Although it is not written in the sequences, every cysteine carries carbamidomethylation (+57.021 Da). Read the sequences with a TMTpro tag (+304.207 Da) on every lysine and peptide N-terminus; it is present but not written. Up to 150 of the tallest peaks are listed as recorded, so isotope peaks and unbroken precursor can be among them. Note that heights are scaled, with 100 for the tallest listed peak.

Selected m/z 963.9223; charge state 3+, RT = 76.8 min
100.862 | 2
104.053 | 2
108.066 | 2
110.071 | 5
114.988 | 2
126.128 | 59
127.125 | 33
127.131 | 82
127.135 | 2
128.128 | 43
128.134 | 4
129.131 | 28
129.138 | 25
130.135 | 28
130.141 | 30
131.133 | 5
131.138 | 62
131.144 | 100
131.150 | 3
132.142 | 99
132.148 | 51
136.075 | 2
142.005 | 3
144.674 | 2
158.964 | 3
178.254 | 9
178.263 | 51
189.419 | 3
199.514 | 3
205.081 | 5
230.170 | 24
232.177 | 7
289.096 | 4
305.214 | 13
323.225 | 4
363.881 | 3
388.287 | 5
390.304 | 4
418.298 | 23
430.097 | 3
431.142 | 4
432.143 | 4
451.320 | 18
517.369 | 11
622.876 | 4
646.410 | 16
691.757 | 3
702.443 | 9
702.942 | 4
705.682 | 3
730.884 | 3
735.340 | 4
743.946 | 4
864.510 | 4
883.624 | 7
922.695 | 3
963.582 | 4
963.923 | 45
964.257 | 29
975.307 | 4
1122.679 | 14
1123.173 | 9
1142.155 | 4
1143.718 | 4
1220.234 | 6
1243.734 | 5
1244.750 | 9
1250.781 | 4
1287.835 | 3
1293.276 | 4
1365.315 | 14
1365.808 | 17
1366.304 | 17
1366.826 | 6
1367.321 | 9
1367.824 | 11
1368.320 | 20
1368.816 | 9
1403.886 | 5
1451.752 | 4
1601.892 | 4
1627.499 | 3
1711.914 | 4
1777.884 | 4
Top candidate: IVEPLKDIETMEKK (firm, 99%)
PTMs: only the fixed ones; Monoisotopic mass: 2888.7403 Da; Error: +1.7 ppm; Intensity explained: 74%; Bonds covered: 9 of 13; Protein: Titin (Ttn, A2ASS6); Species: Mus musculus
Annotated peaks: 131.144 -> reporter; 132.142 -> reporter; 127.131 -> reporter; 131.138 -> reporter; 126.128 -> reporter; 132.148 -> reporter; 963.923 -> prec+++; 128.128 -> reporter; 127.125 -> reporter; 130.141 -> reporter; 964.257 -> prec+++ 13C; 130.135 -> reporter; 129.131 -> reporter; 129.138 -> reporter; 418.298 -> b1; 451.320 -> y1; 646.410 -> b3; 1122.679 -> y11++; 305.214 -> whole tag; 517.369 -> b2; 1244.750 -> y5; 702.443 -> b7++; 1123.173 -> y11++ 13C; 883.624 -> y2; 1220.234 -> b13++; 131.133 -> reporter; 1403.886 -> b7; 702.942 -> b7++ 13C; 1601.892 -> y8; 390.304 -> a1; 743.946 -> y7++; 128.134 -> reporter; 622.876 -> y5++; 1143.718 -> y4; 131.150 -> reporter; 104.053 -> immonium M; 127.135 -> reporter

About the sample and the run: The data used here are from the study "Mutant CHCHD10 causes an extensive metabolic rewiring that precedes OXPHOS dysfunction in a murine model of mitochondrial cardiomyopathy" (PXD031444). Sample origin: Mus musculus. The study asks how mutant CHCHD10 drives metabolic rewiring and the mitochondrial integrated stress response in the heart before bioenergetic failure. Heart tissue from CHCHD10 knock-in mutant mice and wild-type controls was profiled by proteomics. Sample details: material: heart. The protease here was trypsin. Spectra were recorded on Orbitrap Fusion Lumos using HCD fragmentation.